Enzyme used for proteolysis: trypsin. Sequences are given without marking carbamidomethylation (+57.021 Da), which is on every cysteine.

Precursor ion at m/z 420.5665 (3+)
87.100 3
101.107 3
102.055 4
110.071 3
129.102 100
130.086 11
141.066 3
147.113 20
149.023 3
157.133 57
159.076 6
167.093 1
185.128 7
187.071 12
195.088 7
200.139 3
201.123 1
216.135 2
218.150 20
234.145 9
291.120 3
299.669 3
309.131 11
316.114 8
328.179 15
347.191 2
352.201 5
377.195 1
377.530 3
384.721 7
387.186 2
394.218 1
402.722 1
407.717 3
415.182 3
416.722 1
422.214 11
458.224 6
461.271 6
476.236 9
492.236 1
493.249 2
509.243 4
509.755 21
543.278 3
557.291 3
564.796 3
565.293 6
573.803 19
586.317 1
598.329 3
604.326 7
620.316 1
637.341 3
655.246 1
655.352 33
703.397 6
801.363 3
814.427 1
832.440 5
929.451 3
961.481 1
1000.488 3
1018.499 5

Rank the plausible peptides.
IKGEEVKEEAK (firm)

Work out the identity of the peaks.
y1 +K = 147.113, y2 +A = 218.150, y3 +E = 347.191, y4 +E = 476.236, y5 +K = 604.326, y6 +V = 703.397, y6^2 = 352.201, y7 +E = 832.440, y7^2 = 416.722, y8 +E = 961.481, y9 +G = 1018.499, y9^2 = 509.755, y10^2 +K = 573.803, b5 = 557.291, y1-H2O = 129.102, y1-NH3 = 130.086, y2-H2O = 200.139, y2-NH3 = 201.123, y4-H2O = 458.224, y5-H2O = 586.317, y7-H2O = 814.427, y7-H2O^2 = 407.717, y9-H2O = 1000.488, y10-H2O^2 = 564.796, y10-NH3^2 = 565.293, int. GEE = 316.114, int. KEE = 387.186, int. GEEV = 415.182, K immonium = 101.107, E immonium = 102.055

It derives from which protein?
Signal recognition particle receptor FtsY (ftsY, A0ABD7CCX3, Helicobacter pylori), residues 12 to 22.

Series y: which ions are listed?
y1, y2, y3, y4, y5, y6, y7, y8, y9 and y10.